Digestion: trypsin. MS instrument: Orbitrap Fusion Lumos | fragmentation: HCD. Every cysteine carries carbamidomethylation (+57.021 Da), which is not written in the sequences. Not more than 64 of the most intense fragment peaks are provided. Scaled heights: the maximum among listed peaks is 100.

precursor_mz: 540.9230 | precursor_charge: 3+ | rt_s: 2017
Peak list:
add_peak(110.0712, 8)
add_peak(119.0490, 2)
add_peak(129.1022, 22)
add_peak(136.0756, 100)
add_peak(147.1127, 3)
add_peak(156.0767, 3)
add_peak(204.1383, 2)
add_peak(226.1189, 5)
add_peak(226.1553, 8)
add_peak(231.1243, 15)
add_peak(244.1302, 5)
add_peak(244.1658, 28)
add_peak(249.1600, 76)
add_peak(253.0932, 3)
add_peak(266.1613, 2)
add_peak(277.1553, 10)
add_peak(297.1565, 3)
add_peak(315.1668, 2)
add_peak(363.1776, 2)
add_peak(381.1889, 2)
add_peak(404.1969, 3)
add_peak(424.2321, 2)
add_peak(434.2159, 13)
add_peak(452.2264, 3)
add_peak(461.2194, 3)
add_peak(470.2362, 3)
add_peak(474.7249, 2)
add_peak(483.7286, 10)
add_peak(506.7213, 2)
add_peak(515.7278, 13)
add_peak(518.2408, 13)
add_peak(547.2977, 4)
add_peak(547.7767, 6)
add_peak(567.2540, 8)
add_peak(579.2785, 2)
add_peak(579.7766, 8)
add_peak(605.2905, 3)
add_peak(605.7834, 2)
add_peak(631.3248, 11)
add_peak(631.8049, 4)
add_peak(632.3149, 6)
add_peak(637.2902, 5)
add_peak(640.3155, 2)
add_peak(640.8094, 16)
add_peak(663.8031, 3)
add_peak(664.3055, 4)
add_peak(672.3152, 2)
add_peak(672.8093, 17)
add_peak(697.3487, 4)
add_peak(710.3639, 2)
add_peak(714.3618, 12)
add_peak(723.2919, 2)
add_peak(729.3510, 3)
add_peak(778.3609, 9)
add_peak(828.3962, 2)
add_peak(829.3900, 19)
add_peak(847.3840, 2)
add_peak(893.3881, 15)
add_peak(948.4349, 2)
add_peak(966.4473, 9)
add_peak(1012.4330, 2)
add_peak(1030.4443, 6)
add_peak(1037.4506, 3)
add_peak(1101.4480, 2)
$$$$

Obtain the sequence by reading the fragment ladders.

The precursor's neutral mass is 1619.747 Da, given m/z 540.9230 and charge 3+.

For the y series, read from the C-terminus and start from water plus a proton (19.018):
y1 147.1127: +128.0949 = K
y2 244.1658: +97.0531 = P
y3 404.1969: +160.0311 = C(+57.02)
y4 461.2194: +57.0225 = G
y5 518.2408: +57.0214 = G
y6 631.3248: +113.0840 = L/I
y7 778.3609: +147.0361 = M(+15.99)
y8 893.3881: +115.0272 = tentatively D
y9 1030.4443: +137.0562 = H
Going from the last y ion to the whole peptide (MH+): 590.31 = a stretch that the mass alone does not identify

Result: <590.31>H<115.0272>M(+15.99)LGGCPK, incomplete where a mass is shown. Any L could be I.

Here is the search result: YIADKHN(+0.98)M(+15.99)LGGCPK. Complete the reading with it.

- YIADK: calculated 590.306, observed 590.31
- N(+0.98): calculated 115.027, observed 115.0272
The whole peptide comes to 1619.744 Da, against 1619.747 measured.

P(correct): 99%
Explained peaks: 136.0756 imm(Y), 249.1600 a(2), 244.1658 y(2), 129.1022 y(1)-H2O, 829.3900 y(8)-CH4SO, 672.8093 y(12)(2+), 640.8094 y(12)-CH4SO(2+), 893.3881 y(8), 515.7278 y(9)(2+), 518.2408 y(5), 714.3618 y(7)-CH4SO, 631.3248 y(6), 483.7286 y(9)-CH4SO(2+), 277.1553 b(2), 966.4473 y(9)-CH4SO, 778.3609 y(7), 110.0712 imm(H), 226.1553 y(2)-H2O, 579.7766 y(10)(2+), 547.7767 y(10)-CH4SO(2+), 1030.4443 y(9), 244.1302 int(DK), 637.2902 y(11)(2+), 697.3487 y(13)-CH4SO(2+), 664.3055 y(12)-H2O(2+) 13C, 663.8031 y(12)-H2O(2+), 605.2905 y(11)-CH4SO(2+), 461.2194 y(4), 729.3510 y(13)(2+), 452.2264 int(ADKH), 147.1127 y(1), 404.1969 y(3), 253.0932 int(HN(+0.98)), 315.1668 int(ADK), 381.1889 int(DKH), 266.1613 int(KH), 710.3639 b(6)-H2O